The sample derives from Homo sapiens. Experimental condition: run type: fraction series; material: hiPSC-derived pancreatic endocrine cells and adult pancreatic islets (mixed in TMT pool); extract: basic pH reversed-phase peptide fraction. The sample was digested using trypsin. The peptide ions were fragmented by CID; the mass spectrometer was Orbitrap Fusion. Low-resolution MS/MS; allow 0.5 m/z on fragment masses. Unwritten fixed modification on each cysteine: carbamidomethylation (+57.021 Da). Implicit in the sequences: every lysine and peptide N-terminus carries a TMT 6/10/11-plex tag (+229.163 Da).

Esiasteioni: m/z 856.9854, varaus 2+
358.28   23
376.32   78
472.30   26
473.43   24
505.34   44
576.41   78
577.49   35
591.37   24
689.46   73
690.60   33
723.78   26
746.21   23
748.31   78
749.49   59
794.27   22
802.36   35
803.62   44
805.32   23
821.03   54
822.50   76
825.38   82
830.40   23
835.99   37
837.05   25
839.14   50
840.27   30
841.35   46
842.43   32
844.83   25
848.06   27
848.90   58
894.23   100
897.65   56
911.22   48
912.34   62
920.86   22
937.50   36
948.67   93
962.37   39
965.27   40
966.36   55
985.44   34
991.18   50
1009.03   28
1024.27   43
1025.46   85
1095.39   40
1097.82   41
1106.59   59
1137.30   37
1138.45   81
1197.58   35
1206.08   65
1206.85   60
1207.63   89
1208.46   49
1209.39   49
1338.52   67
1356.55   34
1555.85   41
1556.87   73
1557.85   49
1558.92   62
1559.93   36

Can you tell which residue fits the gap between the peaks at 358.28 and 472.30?
The interval measures 114.02 and matches asparagine (N), residue mass 114.04.

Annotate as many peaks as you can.
358.28 (b2+), 376.32 (y1+), 472.30 (b3+), 505.34 (y2+), 576.41 (y3+), 577.49 (y3+ iso1), 591.37 (a4+), 689.46 (y4+), 690.60 (y4+ iso1), 748.31 (b5+), 802.36 (y5+), 848.06 (precursor-H2O++)

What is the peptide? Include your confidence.
* GANFEYIIAEK: confident